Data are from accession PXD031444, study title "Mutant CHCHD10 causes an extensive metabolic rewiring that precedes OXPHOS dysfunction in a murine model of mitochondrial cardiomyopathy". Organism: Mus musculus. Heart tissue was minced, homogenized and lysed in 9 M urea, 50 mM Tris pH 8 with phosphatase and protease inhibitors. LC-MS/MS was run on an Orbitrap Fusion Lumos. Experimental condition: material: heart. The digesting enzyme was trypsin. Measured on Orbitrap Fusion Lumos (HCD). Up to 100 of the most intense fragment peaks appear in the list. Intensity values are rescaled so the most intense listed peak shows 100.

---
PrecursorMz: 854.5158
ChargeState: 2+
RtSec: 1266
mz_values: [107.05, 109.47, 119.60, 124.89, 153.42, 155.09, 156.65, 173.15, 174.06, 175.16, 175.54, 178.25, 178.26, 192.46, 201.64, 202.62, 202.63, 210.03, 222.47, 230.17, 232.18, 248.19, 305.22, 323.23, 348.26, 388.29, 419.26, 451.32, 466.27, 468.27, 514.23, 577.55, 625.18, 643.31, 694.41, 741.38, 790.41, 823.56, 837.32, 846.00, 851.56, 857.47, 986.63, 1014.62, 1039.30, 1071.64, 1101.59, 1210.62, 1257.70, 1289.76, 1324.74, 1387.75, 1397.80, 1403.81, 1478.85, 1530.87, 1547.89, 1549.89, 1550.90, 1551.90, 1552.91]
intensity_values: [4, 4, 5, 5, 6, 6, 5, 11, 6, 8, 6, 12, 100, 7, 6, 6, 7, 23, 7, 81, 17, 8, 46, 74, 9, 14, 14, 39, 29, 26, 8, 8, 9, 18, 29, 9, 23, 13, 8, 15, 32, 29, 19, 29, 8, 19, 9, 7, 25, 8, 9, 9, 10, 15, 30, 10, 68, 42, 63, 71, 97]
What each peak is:
y1: 451.32
y4: 694.41
y5: 857.47
y6: 1289.76
b1: 419.26
b2: 851.56
b3: 1014.62
b4: 1071.64
b6: 1257.70
a2: 823.56
a3: 986.63
precursor-NH3 2+: 846.00
intact tag: 305.22
Proposed peptide: (tmtpro)-NK(tmtpro)YGGEK(tmtpro)
Confidence in the match: confident
Next best: none
Formula: C58[13C]21H129N13[15N]6O21
Precursor error: +2.0 ppm
Share of listed intensity explained: 24%
Bonds covered: 5 of 6
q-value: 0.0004
Organism: Mus musculus
Measured neutral mass: 1707.017 Da
Order not fixed by the main ion series: G5-E6